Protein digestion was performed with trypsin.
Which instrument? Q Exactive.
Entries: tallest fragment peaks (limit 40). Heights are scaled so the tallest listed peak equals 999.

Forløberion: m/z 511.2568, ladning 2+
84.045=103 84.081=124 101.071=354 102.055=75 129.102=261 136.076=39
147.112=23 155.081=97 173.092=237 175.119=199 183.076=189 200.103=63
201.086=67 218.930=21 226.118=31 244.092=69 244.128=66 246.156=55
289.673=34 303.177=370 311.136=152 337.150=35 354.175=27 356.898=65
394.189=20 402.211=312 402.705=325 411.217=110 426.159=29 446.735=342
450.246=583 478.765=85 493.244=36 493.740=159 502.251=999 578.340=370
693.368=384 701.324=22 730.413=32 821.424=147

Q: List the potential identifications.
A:
1) EAQDKFGAR (prob. 0.99)

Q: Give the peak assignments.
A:
* 84.045 = imm. E-H2O
* 84.081 = imm. K-NH3
* 101.071 = imm. Q
* 102.055 = a1
* 173.092 = a2
* 175.119 = y1
* 183.076 = b2-H2O
* 200.103 = internal-AQ
* 201.086 = b2
* 244.092 = internal-QD
* 244.128 = internal-DK
* 246.156 = y2
* 289.673 = y5(2+)
* 303.177 = y3
* 311.136 = b3-H2O
* 402.211 = y7-H2O(2+)
* 402.705 = y7-NH3(2+)
* 411.217 = y7(2+)
* 426.159 = b4-H2O
* 446.735 = y8(2+)
* 450.246 = y4
* 502.251 = p-H2O(2+)
* 578.340 = y5
* 693.368 = y6
* 701.324 = b6-H2O
* 821.424 = y7

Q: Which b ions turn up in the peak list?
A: b2.